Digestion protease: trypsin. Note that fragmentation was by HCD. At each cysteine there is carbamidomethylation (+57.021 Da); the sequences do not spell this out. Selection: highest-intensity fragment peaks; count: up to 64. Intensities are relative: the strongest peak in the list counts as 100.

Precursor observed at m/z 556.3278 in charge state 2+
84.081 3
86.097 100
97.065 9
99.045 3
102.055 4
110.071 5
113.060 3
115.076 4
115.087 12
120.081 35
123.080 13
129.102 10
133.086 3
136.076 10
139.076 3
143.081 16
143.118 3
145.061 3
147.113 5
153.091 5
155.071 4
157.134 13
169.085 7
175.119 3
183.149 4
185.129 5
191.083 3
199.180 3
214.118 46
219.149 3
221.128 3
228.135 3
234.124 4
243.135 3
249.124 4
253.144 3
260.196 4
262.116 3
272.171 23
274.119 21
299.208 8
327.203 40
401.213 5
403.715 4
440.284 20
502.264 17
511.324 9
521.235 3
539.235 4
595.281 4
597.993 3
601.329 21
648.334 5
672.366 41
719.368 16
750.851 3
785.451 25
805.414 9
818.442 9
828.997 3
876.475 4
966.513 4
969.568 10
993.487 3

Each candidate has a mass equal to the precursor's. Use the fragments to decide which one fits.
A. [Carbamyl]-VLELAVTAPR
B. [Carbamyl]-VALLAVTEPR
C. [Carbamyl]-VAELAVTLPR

Candidate B.

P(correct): 99%
Annotated peaks: 175.119 is y(1); 272.171 is y(2); 401.213 is y(3); 502.264 is y(4); 601.329 is y(5); 672.366 is y(6); 785.451 is y(7); 969.568 is y(9); 143.081 is b(1); 214.118 is b(2); 327.203 is b(3); 440.284 is b(4); 511.324 is b(5); 115.087 is a(1); 299.208 is a(3); 157.134 is int(AL-CO); 185.129 is int(AL); 86.097 is imm. L/I; 102.055 is imm. E